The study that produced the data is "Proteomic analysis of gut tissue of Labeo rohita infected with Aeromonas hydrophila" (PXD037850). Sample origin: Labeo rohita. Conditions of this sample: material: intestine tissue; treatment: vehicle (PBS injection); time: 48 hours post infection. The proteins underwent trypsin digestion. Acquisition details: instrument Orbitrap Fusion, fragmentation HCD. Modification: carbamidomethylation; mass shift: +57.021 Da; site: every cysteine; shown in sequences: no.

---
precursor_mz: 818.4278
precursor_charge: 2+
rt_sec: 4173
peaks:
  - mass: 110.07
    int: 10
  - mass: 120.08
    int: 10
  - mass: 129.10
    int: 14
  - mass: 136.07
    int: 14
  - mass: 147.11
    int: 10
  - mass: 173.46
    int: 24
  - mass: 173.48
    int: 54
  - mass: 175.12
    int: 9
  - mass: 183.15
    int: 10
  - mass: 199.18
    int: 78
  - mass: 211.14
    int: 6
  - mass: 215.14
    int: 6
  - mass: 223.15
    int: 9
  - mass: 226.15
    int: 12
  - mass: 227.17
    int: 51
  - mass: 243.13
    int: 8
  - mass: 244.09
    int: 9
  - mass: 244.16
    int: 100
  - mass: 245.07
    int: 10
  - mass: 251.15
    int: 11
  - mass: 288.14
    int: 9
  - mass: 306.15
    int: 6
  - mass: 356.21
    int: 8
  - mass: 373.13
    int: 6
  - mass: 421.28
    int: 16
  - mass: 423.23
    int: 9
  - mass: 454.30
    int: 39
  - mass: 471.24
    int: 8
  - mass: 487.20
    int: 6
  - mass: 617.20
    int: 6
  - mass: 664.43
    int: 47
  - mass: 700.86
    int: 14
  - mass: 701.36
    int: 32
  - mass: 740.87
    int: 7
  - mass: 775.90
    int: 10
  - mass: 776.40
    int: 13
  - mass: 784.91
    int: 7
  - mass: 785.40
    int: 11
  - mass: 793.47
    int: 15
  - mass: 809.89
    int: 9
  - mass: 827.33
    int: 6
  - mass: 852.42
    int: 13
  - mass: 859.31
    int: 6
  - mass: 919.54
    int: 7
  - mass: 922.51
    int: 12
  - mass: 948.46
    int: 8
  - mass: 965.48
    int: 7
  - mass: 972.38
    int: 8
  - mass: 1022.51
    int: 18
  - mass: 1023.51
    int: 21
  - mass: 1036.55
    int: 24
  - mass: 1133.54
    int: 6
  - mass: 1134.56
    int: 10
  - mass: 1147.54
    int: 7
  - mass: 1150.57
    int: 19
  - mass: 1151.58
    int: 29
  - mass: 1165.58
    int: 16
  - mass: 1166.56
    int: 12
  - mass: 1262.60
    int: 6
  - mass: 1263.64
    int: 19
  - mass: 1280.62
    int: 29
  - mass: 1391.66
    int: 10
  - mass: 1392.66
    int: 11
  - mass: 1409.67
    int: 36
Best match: ILEDENEEPLPIPK (99%)
Mods: none
Chemical formula: C73H118N16O26
Calculated monoisotopic mass: 1634.8403 Da
Error: +0.4 ppm
Share of listed intensity explained: 56%
Order not shown by the fragments: P9-L10, P11-I12
Interpreted peaks: 147.11 y1+; 244.16 y2+; 454.30 y4+; 664.43 y6+; 793.47 y7+; 922.51 y8+; 1036.55 y9+; 1165.58 y10+; 1280.62 y11+; 1409.67 y12+; 227.17 b2+; 356.21 b3+; 471.24 b4+; 1392.66 b12+; 129.10 y1-H2O+; 226.15 y2-H2O+; 1262.60 y11-H2O+; 1391.66 y12-H2O+; 199.18 a2+; 183.15 int PL-CO; 211.14 int PL; 215.14 int LE-CO; 243.13 int LE; 244.09 int EN; 245.07 int ED; 373.13 int ENE; 421.28 int PLPI; 487.20 int LEDE